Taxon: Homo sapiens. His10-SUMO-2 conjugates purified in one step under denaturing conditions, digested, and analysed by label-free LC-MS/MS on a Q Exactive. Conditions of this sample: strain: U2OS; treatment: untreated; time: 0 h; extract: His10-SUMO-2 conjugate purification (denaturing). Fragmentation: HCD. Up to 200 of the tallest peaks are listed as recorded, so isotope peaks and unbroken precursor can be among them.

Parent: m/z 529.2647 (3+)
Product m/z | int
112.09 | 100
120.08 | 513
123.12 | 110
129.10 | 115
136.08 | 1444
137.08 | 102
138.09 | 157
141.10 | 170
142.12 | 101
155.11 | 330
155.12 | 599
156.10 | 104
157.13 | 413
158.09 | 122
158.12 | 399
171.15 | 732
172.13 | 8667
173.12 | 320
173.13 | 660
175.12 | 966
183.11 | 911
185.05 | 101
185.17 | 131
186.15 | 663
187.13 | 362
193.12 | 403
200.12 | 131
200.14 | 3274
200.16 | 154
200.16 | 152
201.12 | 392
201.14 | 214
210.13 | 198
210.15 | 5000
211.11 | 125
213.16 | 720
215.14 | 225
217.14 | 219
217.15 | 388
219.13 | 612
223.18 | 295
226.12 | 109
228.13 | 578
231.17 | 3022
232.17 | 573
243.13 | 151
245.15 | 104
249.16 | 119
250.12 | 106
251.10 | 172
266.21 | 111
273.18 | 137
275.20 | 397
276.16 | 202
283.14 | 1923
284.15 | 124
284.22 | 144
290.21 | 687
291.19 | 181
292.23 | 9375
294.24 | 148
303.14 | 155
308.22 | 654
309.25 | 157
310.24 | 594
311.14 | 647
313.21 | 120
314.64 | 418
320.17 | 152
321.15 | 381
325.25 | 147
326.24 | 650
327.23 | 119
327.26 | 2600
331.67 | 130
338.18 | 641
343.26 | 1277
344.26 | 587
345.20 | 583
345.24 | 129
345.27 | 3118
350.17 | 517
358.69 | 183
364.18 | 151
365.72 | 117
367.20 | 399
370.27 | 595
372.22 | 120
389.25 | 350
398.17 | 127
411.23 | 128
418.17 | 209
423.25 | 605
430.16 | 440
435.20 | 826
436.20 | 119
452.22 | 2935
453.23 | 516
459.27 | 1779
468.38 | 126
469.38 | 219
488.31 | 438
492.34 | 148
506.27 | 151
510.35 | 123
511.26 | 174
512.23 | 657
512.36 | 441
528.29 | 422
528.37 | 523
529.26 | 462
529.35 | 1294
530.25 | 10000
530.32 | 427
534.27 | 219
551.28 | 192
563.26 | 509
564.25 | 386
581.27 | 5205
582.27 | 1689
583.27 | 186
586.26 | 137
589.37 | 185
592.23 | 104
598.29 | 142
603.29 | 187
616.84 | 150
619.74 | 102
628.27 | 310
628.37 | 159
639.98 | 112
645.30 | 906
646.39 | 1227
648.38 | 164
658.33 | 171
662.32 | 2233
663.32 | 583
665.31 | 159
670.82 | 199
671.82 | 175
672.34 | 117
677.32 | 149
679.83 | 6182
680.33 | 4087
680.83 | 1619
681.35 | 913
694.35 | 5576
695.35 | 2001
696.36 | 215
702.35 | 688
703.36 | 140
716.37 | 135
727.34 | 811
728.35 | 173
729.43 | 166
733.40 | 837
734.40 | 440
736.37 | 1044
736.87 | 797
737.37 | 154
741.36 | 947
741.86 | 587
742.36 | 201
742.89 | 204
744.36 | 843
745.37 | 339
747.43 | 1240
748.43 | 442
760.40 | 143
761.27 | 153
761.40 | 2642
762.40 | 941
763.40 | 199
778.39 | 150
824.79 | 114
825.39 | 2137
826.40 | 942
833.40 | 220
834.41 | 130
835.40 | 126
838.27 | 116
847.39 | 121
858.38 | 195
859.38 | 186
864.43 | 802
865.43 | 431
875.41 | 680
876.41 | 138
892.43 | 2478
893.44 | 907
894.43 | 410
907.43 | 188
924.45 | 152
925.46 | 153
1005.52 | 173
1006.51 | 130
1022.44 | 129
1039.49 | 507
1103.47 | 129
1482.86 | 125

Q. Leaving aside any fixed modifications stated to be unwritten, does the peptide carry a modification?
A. No, none.

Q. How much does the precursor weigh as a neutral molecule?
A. M = (m/z − 1.00728) × 3 = 1584.772 Da.

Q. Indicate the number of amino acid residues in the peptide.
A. 12 amino acid residues.

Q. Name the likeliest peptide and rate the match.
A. NLYRDVMLENYR (good, 85%); else NLYRN[Deamidated]VMLENYR (speculative, 5%)
The evidence is split between these peptides.

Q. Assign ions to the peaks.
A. y_1 = 175.12 | y_2 = 338.18 | y_3 = 452.22 | y_4 = 581.27 | y_5 = 694.35 | y_6 = 825.39 | y_8 = 1039.49 | y_9^2 = 598.29 | y_10^2 = 679.83 | y_11^2 = 736.37 | b_2 = 228.13 | b_5 = 662.32 | b_5^2 = 331.67 | b_6 = 761.40 | b_7 = 892.43 | b_8 = 1005.52 | y_1-NH3 = 158.09 | y_2-NH3 = 321.15 | y_3-NH3 = 435.20 | y_4-H2O = 563.26 | y_5-NH3 = 677.32 | y_7-NH3 = 907.43 | y_10-H2O^2 = 670.82 | b_2-NH3 = 211.11 | b_5-NH3 = 645.30 | b_6-NH3 = 744.36 | b_7-NH3 = 875.41 | a_2 = 200.14 | a_6 = 733.40 | YRDV internal = 534.27 | R-NH3 immonium = 112.09 | Y immonium = 136.08 | Y immonium+i = 137.08 | y_3-NH3+i = 436.20 | y_3+i = 453.23 | y_4+i = 582.27 | y_4+2i = 583.27 | b_5+i = 663.32 | y_10^2+i = 680.33 | y_10^2+2i = 680.83 | y_5+i = 695.35 | y_5+2i = 696.36 | y_11^2+i = 736.87 | b_6-NH3+i = 745.37 | b_6+i = 762.40 | b_6+2i = 763.40 | y_6+i = 826.40 | b_7+i = 893.44 | b_8+i = 1006.51

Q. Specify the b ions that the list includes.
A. b2, b5, b6, b7 and b8.

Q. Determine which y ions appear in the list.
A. y1, y2, y3, y4, y5, y6, y8, y9, y10 and y11.

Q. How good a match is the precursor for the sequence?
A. +0.3 ppm, based on a calculated m/z of 529.2646.